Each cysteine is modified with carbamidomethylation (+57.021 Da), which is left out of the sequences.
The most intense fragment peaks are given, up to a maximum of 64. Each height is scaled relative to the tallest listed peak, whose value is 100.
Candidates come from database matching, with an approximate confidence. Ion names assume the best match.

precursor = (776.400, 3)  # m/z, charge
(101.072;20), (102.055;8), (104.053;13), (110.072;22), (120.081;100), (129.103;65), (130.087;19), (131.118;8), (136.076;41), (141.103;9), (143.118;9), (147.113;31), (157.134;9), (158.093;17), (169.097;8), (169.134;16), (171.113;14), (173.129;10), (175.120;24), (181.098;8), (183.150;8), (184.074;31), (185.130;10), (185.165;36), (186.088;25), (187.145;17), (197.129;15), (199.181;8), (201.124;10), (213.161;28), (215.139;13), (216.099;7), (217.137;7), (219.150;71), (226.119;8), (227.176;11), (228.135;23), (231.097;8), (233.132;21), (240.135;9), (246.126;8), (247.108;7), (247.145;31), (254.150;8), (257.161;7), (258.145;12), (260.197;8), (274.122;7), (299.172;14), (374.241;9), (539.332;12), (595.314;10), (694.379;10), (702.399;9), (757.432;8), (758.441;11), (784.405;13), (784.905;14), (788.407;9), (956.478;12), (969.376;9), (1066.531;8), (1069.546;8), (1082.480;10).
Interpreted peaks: none
ID: unassigned

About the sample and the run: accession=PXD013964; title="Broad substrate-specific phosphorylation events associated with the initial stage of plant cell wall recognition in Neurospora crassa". The sample was prepared from Neurospora crassa. Recorded for this sample: strain: FGSC 2489; genotype: wild type; medium: Vogel's salts, pre-grown on 2% sucrose; treatment: D-xylose; dose: 2 mM; time: 2 minute. The digest was prepared with trypsin. Source instrument: Q Exactive.